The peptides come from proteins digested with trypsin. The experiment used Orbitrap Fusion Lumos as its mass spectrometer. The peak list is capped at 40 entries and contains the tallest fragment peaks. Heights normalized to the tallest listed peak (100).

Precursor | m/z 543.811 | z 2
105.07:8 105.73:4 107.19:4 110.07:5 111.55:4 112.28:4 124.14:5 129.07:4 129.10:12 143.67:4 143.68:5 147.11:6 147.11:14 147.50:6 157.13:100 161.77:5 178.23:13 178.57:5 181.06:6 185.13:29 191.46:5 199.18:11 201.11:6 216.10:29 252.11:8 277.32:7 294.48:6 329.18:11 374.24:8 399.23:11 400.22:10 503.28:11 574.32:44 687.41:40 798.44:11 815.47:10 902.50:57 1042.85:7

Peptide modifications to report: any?
Nope.

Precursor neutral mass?
Result 1085.607 Da; calc: (m/z − 1.00728) × 2.

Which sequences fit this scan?
1. AISQIAENLK [99%]

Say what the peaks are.
147.11 y1, 374.24 y3, 503.28 y4, 574.32 y5, 687.41 y6, 815.47 y7, 902.50 y8, 185.13 b2, 400.22 b4, 129.10 y1-H2O, 798.44 y7-NH3, 399.23 y7-H2O++, 157.13 a2, 216.10 internal-SQ, 329.18 internal-ISQ